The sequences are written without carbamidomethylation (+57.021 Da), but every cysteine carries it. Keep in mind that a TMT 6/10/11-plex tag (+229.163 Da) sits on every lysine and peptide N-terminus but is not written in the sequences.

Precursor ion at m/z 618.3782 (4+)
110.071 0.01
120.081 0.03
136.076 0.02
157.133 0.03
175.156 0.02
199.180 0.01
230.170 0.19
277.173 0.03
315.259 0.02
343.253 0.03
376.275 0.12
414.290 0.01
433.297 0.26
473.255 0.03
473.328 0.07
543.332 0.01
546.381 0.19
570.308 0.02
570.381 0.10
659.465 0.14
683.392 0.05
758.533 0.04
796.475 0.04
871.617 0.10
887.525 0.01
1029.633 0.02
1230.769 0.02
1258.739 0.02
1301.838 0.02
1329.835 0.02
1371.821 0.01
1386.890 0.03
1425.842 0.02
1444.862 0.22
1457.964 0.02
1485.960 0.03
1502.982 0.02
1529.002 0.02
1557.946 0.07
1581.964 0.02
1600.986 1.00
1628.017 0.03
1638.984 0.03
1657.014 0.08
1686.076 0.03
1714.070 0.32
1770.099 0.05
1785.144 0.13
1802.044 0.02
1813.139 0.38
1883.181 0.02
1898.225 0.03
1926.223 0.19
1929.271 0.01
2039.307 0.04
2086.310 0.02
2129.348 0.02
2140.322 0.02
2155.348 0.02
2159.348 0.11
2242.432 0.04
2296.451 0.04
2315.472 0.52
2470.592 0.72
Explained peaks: 136.076 Y immonium, 230.170 intact tag, 376.275 y1, 473.255 b3, 473.328 y2, 570.308 b4, 570.381 y3, 683.392 b5, 796.475 b6, 1581.964 b11, 1638.984 b12, 1657.014 y11-H2O, 1770.099 y12-H2O, 1802.044 b13, 1883.181 y13-H2O
Best hit: DAGPLLISLKDGYVPPK, probability 0.90
PTMs: only the fixed ones; Chemical formula: C107[13C]12H195N22[15N]3O30; Calculated mass: 2469.4815 Da; Precursor error: +0.9 ppm; Explained intensity: 14%; Bond coverage: 10 of 16; Residues the ladder does not order: D1-G3, I7-D11

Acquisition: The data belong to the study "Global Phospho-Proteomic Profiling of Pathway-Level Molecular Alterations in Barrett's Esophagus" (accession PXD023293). Taxonomy: Homo sapiens. Sample conditions: material: esophageal biopsy; multiplexed: Barrett's esophagus, paired adjacent normal and non-Barrett's control biopsies. Digestion enzyme: trypsin. Instrument | Q Exactive HF-X. Fragments with a clear isotope pattern were recalculated as singly charged ions.